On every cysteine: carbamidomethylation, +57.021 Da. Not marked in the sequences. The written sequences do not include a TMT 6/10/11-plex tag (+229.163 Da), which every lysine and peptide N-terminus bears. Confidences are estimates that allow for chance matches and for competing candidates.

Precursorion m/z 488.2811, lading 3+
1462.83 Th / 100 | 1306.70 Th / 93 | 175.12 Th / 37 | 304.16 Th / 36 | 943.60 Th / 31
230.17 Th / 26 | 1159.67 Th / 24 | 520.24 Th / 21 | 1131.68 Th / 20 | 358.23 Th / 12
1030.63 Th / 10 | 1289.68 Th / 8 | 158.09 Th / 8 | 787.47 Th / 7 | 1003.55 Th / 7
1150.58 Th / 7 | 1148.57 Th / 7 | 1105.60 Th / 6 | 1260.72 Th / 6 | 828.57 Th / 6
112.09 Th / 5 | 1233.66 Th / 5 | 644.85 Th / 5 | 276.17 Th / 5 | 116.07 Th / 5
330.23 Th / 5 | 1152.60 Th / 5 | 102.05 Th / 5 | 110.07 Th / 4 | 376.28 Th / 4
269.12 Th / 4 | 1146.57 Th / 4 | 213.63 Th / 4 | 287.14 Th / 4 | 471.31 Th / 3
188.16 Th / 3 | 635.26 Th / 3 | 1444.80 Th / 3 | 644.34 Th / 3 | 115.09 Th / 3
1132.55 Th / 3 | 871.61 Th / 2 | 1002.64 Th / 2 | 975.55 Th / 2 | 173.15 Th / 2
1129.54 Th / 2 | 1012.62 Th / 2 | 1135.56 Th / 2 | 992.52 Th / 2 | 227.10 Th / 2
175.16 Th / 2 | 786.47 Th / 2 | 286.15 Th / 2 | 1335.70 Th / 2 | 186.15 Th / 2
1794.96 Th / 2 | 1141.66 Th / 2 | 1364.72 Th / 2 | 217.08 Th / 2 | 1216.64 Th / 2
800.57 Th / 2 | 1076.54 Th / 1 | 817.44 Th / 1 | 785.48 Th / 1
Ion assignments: 175.12: y1; 304.16: y2; 520.24: y4; 635.26: y5; 992.52: y6; 1105.60: y7; 358.23: b1; 471.31: b2; 828.57: b3; 943.60: b4; 1030.63: b5; 1159.67: b6; 158.09: y1-17; 286.15: y2-18; 287.14: y2-17; 1012.62: b5-18; 1141.66: b6-18; 330.23: a1; 800.57: a3; 1002.64: a5; 1131.68: a6; 1462.83: precursor; 102.05: immonium E; 112.09: immonium R-17; 230.17: cleaved tag
Top hit: QLKDSEER, 99%
Modified residues: only the fixed ones
Intensity explained: 62%
Cleavages seen: 7 of 7
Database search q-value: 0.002
Protein: Glutathione synthetase (GSS, P48637)
Location: 385-392
Residues the ladder does not order: none

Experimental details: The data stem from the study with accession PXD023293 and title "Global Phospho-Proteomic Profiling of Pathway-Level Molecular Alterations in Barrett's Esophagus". Sample source (organism): Homo sapiens. Conditions of this sample: material: esophageal biopsy; multiplexed: Barrett's esophagus, paired adjacent normal and non-Barrett's control biopsies. Proteolysis was carried out with trypsin. Which instrument? Q Exactive HF-X. The peak lists were processed by MaxQuant, which moves fragments of known charge to their 1+ m/z.